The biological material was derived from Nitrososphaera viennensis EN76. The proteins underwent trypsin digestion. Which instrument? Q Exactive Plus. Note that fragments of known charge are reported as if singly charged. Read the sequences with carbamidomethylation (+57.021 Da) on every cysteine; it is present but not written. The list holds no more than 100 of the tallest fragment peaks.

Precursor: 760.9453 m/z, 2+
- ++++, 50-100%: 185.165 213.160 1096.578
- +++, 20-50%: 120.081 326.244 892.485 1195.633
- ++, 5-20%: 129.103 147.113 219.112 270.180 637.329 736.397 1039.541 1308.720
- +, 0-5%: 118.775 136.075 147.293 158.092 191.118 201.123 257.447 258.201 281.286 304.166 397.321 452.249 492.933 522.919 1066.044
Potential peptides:
1. VILVGFGVVGQSFAK (prob. 0.99)
Mods: none; Molecular formula: C73H117N17O18; Precursor error: -0.1 ppm; Neutral mass: 1519.876 Da; Residues whose order the peaks leave open: V1-I2, G7-V8, G10-Q11, S12-A14
Interpreted peaks:
- 120.081: Imm-F
- 129.103: y1-H2O
- 147.113: y1
- 185.165: a2
- 191.118: int(FA-CO)
- 201.123: y2-NH3
- 213.160: b2
- 219.112: int(FA)
- 270.180: int(LVG)
- 304.166: int(VGF)
- 326.244: b3
- 452.249: y4
- 637.329: y6
- 736.397: y7
- 892.485: y9
- 1039.541: y10
- 1096.578: y11
- 1195.633: y12
- 1308.720: y13